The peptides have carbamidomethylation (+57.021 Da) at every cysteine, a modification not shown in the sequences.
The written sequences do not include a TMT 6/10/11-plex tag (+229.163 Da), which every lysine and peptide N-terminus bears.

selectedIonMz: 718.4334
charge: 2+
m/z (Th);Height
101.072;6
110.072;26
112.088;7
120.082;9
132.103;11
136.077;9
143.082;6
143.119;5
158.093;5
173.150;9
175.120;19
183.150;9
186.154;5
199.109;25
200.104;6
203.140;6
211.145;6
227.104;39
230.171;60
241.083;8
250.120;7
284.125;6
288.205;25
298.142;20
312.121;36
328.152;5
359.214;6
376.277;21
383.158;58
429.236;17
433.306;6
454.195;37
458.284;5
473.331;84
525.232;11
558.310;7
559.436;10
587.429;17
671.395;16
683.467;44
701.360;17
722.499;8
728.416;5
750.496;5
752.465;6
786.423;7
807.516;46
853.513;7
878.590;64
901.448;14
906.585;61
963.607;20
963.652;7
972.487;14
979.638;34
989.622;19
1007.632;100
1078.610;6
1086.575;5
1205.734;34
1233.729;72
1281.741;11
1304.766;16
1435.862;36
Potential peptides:
1) KYGVTPEAL (confidence 99%)
Modified residues: only the fixed ones
Precursor error: +2.4 ppm
Cleavages seen: 7 of 8
Protein: ATP-dependent Clp protease ATP-binding subunit (clpC2, Q0K1F3)
Location: 213-221
Organism: Cupriavidus necator
Observed mass: 1434.852 Da
Residues the ladder does not order: P6-E7
What each peak is: y1 132.103, Y immonium 136.077, y2 203.140, tag ion 230.171, int(PEA) 298.142, int(TPE) 328.152, y4 429.236, a1 559.436, b1 587.429, a2 722.499, b2 750.496, b3 807.516, a4 878.590, b4 906.585, a5 979.638, b5-H2O 989.622, b5 1007.632, a7 1205.734, b7 1233.729, b8 1304.766, precursor 1435.862

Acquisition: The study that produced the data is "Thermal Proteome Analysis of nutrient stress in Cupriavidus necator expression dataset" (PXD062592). Organism: Cupriavidus necator H16. Conditions of this sample: strain: H16; material: cells. Digestion was done with trypsin. These spectra were measured on Q Exactive. The peak lists were processed by MaxQuant, which moves fragments of known charge to their 1+ m/z.